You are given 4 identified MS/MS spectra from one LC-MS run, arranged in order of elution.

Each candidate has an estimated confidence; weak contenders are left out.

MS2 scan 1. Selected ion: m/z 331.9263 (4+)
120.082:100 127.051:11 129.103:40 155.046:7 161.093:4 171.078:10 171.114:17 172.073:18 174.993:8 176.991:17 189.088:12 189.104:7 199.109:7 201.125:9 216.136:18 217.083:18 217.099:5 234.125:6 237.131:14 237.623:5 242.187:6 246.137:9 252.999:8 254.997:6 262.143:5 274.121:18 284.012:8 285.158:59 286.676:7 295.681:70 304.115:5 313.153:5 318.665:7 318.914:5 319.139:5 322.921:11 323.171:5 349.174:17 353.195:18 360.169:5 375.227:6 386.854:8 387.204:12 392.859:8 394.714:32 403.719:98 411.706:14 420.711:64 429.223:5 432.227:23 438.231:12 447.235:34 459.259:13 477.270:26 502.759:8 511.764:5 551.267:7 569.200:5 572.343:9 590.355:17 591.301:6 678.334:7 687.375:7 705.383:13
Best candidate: IGNFSTDIKDSK
How sure: confident
Theoretical neutral mass: 1323.6670 Da
Intensity explained: 67%
Taxon: Homo sapiens
Order taken from the database: I1-G2, D10-K12
What each peak is:
120.082 100 immonium F
127.051 11 ?
129.103 40 y1-H2O
155.046 7 ?
161.093 4 int ST-CO
171.078 10 int ST-H2O
171.114 17 b2
172.073 18 int GN
174.993 8 ?
176.991 17 ?
189.088 12 int ST
189.104 7 ?
199.109 7 ?
201.125 9 ?
216.136 18 y2-H2O
217.083 18 int TD
217.099 5 ?
234.125 6 ?
237.131 14 ?
237.623 5 ?
242.187 6 int IK
246.137 9 ?
252.999 8 ?
254.997 6 ?
262.143 5 ?
274.121 18 ?
284.012 8 ?
285.158 59 b3
286.676 7 y5-H2O++
295.681 70 y5++
304.115 5 int STD
313.153 5 ?
318.665 7 ?
318.914 5 ?
319.139 5 ?
322.921 11 ?
323.171 5 ?
349.174 17 y3
353.195 18 y6++
360.169 5 ?
375.227 6 ?
386.854 8 ?
387.204 12 ?
392.859 8 ?
394.714 32 y7-H2O++
403.719 98 y7++
411.706 14 ?
420.711 64 ?
429.223 5 ?
432.227 23 b4
438.231 12 y8-H2O++
447.235 34 y8++
459.259 13 y4-H2O
477.270 26 y4
502.759 8 ?
511.764 5 y9-H2O++
551.267 7 ?
569.200 5 ?
572.343 9 y5-H2O
590.355 17 y5
591.301 6 ?
678.334 7 ?
687.375 7 y6-H2O
705.383 13 y6

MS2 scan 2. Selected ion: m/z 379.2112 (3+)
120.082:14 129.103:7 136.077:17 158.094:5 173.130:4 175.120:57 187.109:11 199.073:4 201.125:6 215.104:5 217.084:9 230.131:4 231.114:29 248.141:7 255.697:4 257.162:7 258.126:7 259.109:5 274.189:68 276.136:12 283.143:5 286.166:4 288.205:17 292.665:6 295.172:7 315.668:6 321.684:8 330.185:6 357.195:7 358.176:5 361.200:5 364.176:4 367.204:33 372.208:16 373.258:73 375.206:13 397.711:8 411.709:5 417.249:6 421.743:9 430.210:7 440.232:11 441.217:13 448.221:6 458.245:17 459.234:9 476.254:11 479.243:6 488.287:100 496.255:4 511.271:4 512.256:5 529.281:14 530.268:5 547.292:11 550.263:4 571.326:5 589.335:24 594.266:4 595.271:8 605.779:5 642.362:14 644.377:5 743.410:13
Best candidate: QFVTATDVVR
How sure: confident
Theoretical neutral mass: 1134.6033 Da
Intensity explained: 70%
Taxon: Homo sapiens
Order taken from the database: Q1-F2
What each peak is:
120.082 14 immonium F
129.103 7 ?
136.077 17 ?
158.094 5 y1-NH3
173.130 4 int VT-CO
175.120 57 y1
187.109 11 int DV-CO
199.073 4 int TD-H2O
201.125 6 int VT
215.104 5 int DV
217.084 9 int TD
230.131 4 ?
231.114 29 ?
248.141 7 a2
255.697 4 ?
257.162 7 y2-NH3
258.126 7 b2-H2O
259.109 5 b2-NH3
274.189 68 y2
276.136 12 b2
283.143 5 ?
286.166 4 y5-H2O++
288.205 17 ?
292.665 6 ?
295.172 7 y5++
315.668 6 ?
321.684 8 y6-H2O++
330.185 6 ?
357.195 7 b3-H2O
358.176 5 b3-NH3
361.200 5 ?
364.176 4 ?
367.204 33 ?
372.208 16 y7-H2O++
373.258 73 y3
375.206 13 b3
397.711 8 ?
411.709 5 ?
417.249 6 ?
421.743 9 y8-H2O++
430.210 7 ?
440.232 11 ?
441.217 13 ?
448.221 6 ?
458.245 17 b4-H2O
459.234 9 ?
476.254 11 b4
479.243 6 ?
488.287 100 y4
496.255 4 ?
511.271 4 ?
512.256 5 ?
529.281 14 b5-H2O
530.268 5 b5-NH3
547.292 11 b5
550.263 4 ?
571.326 5 y5-H2O
589.335 24 y5
594.266 4 ?
595.271 8 ?
605.779 5 ?
642.362 14 y6-H2O
644.377 5 ?
743.410 13 y7-H2O

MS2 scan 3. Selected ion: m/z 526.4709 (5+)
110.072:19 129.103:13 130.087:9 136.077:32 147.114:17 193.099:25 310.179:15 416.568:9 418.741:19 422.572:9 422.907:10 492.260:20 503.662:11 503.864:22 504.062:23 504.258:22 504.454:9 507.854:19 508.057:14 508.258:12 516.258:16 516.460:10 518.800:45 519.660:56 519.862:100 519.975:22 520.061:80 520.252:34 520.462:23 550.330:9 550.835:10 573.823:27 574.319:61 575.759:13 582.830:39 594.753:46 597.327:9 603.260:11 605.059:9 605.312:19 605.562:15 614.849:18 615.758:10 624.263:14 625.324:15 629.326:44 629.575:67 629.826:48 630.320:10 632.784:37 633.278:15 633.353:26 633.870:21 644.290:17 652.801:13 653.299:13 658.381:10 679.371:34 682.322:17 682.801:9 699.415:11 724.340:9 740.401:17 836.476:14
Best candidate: NPYHNLMHAADVTQTVHYLLYK
How sure: probable
Theoretical neutral mass: 2627.2955 Da
Intensity explained: 36%
Taxon: Homo sapiens
Order taken from the database: P2-A10, T15-V16, Y18-L20
What each peak is:
110.072 19 immonium H
129.103 13 y1-H2O
130.087 9 y1-NH3
136.077 32 immonium Y
147.114 17 y1
193.099 25 ?
310.179 15 y2
416.568 9 ?
418.741 19 y6++
422.572 9 y10+++
422.907 10 y10+++ isotope
492.260 20 ?
503.662 11 y21^5
503.864 22 y21^5 isotope
504.062 23 y21^5 2nd isotope
504.258 22 y21^5 3rd isotope
504.454 9 ?
507.854 19 ?
508.057 14 ?
508.258 12 ?
516.258 16 ?
516.460 10 ?
518.800 45 y8++
519.660 56 ?
519.862 100 ?
519.975 22 ?
520.061 80 ?
520.252 34 ?
520.462 23 ?
550.330 9 ?
550.835 10 ?
573.823 27 y9-H2O++
574.319 61 y9-NH3++
575.759 13 ?
582.830 39 y9++
594.753 46 ?
597.327 9 ?
603.260 11 ?
605.059 9 ?
605.312 19 ?
605.562 15 ?
614.849 18 ?
615.758 10 ?
624.263 14 ?
625.324 15 ?
629.326 44 ?
629.575 67 ?
629.826 48 ?
630.320 10 ?
632.784 37 b11++
633.278 15 ?
633.353 26 y10++
633.870 21 ?
644.290 17 ?
652.801 13 ?
653.299 13 ?
658.381 10 ?
679.371 34 ?
682.322 17 b12++
682.801 9 ?
699.415 11 y5
724.340 9 b13-NH3++
740.401 17 y12++
836.476 14 y6

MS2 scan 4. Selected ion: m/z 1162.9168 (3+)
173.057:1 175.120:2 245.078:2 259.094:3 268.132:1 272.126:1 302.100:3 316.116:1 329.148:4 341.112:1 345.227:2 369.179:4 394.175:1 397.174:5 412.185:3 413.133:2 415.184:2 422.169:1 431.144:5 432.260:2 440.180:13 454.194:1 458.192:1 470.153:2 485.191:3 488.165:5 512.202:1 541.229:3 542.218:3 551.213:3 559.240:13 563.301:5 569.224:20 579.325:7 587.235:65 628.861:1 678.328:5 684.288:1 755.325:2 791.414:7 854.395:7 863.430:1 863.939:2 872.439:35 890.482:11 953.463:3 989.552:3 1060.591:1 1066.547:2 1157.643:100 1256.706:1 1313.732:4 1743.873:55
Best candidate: DSKAYYHLLEQVAPKGDEEGVPAVVIDMSGLR
How sure: probable
Theoretical neutral mass: 3485.7501 Da
Intensity explained: 60%
Taxon: Homo sapiens
Order taken from the database: D1-K15, G16-E19, G30-L31
What each peak is:
173.057 1 int GD
175.120 2 y1
245.078 2 int DE
259.094 3 int EE
268.132 1 ?
272.126 1 ?
302.100 3 int GDE
316.116 1 int EEG
329.148 4 ?
341.112 1 ?
345.227 2 y3
369.179 4 ?
394.175 1 ?
397.174 5 ?
412.185 3 ?
413.133 2 ?
415.184 2 int EEGV
422.169 1 ?
431.144 5 int GDEE
432.260 2 y4
440.180 13 ?
454.194 1 ?
458.192 1 ?
470.153 2 ?
485.191 3 ?
488.165 5 ?
512.202 1 ?
541.229 3 ?
542.218 3 ?
551.213 3 ?
559.240 13 ?
563.301 5 y5
569.224 20 ?
579.325 7 y11++
587.235 65 ?
628.861 1 y12++
678.328 5 y6
684.288 1 ?
755.325 2 ?
791.414 7 y7
854.395 7 ?
863.430 1 y17-H2O++
863.939 2 y17-H2O++ isotope
872.439 35 y17++
890.482 11 y8
953.463 3 ?
989.552 3 y9
1060.591 1 y10
1066.547 2 ?
1157.643 100 y11
1256.706 1 y12
1313.732 4 y13
1743.873 55 y17

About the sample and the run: The sample originates from Homo sapiens. enzyme=trypsin. Ion dissociation was performed by HCD.